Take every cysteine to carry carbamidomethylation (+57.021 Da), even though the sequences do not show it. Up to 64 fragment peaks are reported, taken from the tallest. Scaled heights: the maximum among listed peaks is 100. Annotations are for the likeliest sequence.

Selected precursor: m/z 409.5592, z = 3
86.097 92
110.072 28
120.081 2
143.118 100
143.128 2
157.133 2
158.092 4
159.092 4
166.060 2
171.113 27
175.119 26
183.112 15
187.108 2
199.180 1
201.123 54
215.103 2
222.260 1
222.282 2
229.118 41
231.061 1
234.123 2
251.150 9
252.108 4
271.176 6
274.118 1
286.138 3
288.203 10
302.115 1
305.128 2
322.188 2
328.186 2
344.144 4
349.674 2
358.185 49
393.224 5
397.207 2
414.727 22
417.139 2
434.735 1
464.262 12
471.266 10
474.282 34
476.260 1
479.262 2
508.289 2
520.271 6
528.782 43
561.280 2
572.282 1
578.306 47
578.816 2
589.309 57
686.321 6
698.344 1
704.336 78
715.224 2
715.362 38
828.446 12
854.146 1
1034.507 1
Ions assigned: 175.119 = y1 +R, 322.188 = y2 +F, 393.224 = y3 +A, 464.262 = y4 +A, 578.306 = y5 +N, 715.362 = y6 +H, 358.185 = y6^2, 828.446 = y7 +L, 414.727 = y7^2, 471.266 = y8^2 +L, 528.782 = y9^2 +D, 171.113 = b2 +AV, 286.138 = b3 +D, 158.092 = y1-NH3, 561.280 = y5-NH3, 349.674 = y6-NH3^2, 520.271 = y9-NH3^2, 143.118 = a2, 187.108 = VD-CO internal, 201.123 = DL-CO internal, 215.103 = VD internal, 229.118 = DL internal, 251.150 = LH internal, 252.108 = HN internal, 328.186 = VDL internal, 479.262 = DLLH internal, 86.097 = imm(L/I), 110.072 = imm(H), 120.081 = imm(F)
Call: AVDLLHNAAFR
Reliability: confident, 99%
Modifications: none
Formula: C55H87N17O15
Monoisotopic mass: 1225.6568 Da
Error: -0.8 ppm
Explained intensity: 72%
Bond coverage: 9 of 10
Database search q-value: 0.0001
Protein's organism: Psylliodes chrysocephalus
Observed mass: 1225.656 Da
Order taken from the database: A1-V2

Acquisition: organism=Psylliodes chrysocephalus. Sample details: material: whole body, adult females (pool of 4). The digestion used trypsin. Fragmentation by HCD; spectra measured on Q Exactive.